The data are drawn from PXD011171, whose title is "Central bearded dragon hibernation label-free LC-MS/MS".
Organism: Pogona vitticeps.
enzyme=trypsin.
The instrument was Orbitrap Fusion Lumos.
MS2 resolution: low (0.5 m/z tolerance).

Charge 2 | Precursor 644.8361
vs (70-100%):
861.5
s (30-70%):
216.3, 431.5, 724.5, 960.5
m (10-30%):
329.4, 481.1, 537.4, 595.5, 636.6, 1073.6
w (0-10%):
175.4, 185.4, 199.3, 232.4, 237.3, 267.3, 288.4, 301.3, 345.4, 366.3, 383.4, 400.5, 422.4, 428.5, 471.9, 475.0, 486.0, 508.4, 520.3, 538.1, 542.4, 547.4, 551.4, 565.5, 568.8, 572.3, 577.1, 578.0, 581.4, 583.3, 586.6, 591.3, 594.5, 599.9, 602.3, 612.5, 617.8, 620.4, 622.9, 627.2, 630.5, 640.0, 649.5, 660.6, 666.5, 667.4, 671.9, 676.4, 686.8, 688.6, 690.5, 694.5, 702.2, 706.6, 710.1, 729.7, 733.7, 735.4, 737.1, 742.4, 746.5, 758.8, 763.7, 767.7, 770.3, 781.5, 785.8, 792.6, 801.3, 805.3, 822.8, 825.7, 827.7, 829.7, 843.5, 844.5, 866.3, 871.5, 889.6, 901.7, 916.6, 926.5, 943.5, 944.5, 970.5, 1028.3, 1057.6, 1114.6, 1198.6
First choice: TNIVHESYIGR
Match confidence: confident, 99%
Elemental formula: C56H89N17O18
Monoisotopic mass: 1287.6571 Da
Share of listed intensity explained: 73%
Backbone bonds with an ion: 10 of 10
Protein: Myelin-associated glycoprotein isoform X1 (MAG, A0ABM5ERB8)
Species: Pogona vitticeps
Neutral mass: 1287.658 Da
Peak annotations:
y1+ 175.4
b2+ 216.3
y2+ 232.4
a3+ 301.3
b3+ 329.4
y3+ 345.4
b4+ 428.5
y7++ 431.5
y8++ 481.1
y4+ 508.4
y9++ or a5+ 537.4
b5+ 565.5
y10++ 594.5
y5+ 595.5
a6+ 666.5
b6+ 694.5
y6-H2O+ 706.6
y6+ 724.5
b7+ 781.5
y7-H2O+ 843.5
y7-H2O+ iso1 844.5
y7+ 861.5
b8-H2O+ 926.5
y8-NH3+ 943.5
y8+ 960.5
b9+ 1057.6
y9+ 1073.6